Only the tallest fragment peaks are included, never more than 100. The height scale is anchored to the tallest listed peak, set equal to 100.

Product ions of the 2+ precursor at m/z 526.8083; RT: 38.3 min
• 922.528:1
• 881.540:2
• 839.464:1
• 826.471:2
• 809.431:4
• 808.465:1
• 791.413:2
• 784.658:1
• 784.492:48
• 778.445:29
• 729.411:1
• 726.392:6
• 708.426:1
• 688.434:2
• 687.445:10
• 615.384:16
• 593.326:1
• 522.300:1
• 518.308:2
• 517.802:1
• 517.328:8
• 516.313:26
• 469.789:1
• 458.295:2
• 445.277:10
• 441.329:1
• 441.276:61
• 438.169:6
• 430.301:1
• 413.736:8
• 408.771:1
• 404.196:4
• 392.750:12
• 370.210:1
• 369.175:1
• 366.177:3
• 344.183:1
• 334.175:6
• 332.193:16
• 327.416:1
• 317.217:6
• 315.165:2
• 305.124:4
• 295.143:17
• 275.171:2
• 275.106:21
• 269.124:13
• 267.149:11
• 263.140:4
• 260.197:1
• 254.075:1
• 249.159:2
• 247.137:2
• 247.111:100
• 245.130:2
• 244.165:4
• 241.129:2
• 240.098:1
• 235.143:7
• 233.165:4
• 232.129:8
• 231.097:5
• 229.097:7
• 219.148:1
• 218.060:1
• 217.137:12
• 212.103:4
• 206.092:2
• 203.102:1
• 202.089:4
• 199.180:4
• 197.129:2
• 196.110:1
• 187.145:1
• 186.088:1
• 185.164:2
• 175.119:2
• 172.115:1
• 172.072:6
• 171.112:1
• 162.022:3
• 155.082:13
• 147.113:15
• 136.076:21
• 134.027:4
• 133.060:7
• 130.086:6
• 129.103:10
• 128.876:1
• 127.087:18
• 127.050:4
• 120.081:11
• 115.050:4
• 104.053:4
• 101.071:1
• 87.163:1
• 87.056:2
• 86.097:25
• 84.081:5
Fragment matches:
  84.081 Imm-K-NH3
  86.097 Imm-L/I
  87.056 a2
  115.050 b2
  129.103 y1-H2O
  130.086 y1-NH3
  147.113 y1
  172.072 b3
  212.103 internal GGP
  241.129 a4
  260.197 y2
  269.124 b4
  317.217 y3
  366.177 b5
  392.750 y8 2+
  430.301 y4
  441.276 y9 2+
  469.789 y10 2+
  517.328 y5
  517.802 precursor-H2O 2+
  518.308 precursor-H2O 2+ iso1
  687.445 y7
  784.492 y8
  881.540 y9
ID: GGGPPGLSIGLK (0.99)
Modified residues: none | Elemental formula: C47H81N13O14 | Explained intensity: 34% | Bonds covered: 9 of 11 | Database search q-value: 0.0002 | Protein: Prohibitin (PSYICH_LOCUS3127, A0A9P0CH14) | Precursor neutral mass: 1051.602 Da | Residues whose order the peaks leave open: G6-L7

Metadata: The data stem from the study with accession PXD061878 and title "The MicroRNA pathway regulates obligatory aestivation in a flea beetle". Species sampled: Psylliodes chrysocephalus. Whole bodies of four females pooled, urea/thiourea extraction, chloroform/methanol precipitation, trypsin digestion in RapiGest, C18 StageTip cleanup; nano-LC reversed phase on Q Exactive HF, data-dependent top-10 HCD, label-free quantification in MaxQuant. The peptides result from digestion with trypsin. The data were collected using HCD fragmentation.